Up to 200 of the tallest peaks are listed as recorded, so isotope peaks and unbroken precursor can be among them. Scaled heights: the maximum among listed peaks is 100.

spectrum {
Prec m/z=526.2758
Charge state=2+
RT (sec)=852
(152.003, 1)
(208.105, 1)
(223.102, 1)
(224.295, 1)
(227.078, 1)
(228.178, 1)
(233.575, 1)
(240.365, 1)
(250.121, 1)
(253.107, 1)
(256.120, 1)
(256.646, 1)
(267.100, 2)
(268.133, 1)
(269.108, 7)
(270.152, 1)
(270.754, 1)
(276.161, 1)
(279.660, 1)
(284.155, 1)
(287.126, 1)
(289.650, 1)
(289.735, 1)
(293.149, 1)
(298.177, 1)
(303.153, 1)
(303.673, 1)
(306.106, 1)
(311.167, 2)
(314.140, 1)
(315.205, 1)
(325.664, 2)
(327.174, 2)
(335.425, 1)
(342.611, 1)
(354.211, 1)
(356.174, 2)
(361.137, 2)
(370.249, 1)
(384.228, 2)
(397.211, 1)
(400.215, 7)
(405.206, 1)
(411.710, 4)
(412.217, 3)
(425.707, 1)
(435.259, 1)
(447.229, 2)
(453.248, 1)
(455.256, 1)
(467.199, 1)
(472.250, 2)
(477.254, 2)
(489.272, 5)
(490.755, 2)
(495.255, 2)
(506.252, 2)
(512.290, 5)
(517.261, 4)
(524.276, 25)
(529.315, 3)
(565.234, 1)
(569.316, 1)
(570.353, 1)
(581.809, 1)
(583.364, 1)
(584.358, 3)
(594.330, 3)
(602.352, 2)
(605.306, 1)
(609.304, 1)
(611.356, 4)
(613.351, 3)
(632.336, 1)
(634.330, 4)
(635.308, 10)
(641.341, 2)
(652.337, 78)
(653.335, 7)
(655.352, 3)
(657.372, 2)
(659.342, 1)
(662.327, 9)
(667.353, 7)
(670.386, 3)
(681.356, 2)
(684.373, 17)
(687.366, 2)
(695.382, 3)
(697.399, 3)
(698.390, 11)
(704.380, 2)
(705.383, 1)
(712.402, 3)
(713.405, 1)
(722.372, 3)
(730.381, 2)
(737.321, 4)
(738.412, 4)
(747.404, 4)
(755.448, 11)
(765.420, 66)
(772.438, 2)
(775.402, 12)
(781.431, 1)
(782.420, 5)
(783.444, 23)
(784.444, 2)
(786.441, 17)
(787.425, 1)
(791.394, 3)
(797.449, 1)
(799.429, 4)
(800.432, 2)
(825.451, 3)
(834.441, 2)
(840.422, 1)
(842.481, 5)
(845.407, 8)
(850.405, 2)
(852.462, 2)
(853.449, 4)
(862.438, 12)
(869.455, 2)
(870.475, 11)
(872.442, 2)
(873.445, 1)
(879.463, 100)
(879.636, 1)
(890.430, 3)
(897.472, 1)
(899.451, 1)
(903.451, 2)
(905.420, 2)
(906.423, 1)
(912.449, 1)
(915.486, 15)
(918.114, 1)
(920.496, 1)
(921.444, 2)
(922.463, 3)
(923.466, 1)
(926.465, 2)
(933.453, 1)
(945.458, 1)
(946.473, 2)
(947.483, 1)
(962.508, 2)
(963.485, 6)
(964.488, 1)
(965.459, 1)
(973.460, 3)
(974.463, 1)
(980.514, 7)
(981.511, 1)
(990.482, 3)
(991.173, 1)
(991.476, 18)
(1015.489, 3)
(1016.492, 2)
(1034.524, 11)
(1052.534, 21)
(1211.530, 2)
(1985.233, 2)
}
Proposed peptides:
1. ATNLQRVSY (99%)
Theoretical neutral mass: 1050.5458 Da
Precursor mass error: -8.3 ppm
Share of listed intensity explained: 57%
Backbone bonds with an ion: 8 of 8
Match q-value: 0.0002
From protein: ATP-dependent RNA helicase DDX42 (DDX42, Q86XP3)
Protein positions: 395-403
Neutral mass: 1050.537 Da
Order not shown by the fragments: none
Peak labels: 269.108 y2, 384.228 internal QRV, 400.215 b4, 490.755 y8^2, 512.290 internal NLQR, 517.261 precursor-H2O^2, 524.276 y4, 634.330 y5-H2O, 635.308 y5-NH3, 652.337 y5, 653.335 y5 iso1, 667.353 b6-NH3, 684.373 b6, 747.404 y6-H2O, 755.448 a7, 765.420 y6, 783.444 b7, 784.444 b7 iso1, 842.481 a8, 852.462 b8-H2O, 853.449 b8-NH3, 862.438 y7-NH3, 870.475 b8, 879.463 y7, 962.508 y8-H2O, 963.485 y8-NH3, 964.488 y8-NH3 iso1, 980.514 y8, 981.511 y8 iso1
Apparently also in the isolation window: HEAERNIAL (2+), giving 737.321 b6, 786.441 y7, 850.405 b7, 915.486 y8, 921.444 b8

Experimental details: Species sampled: Homo sapiens. Experimental condition: material: pleural effusion cells; clinical group: epithelioid malignant pleural mesothelioma; extract: HLA class I peptides (W6/32 immunoprecipitation). Digestion protocol: none (no protease). Data acquired on Bruker Daltonics timsTOF series.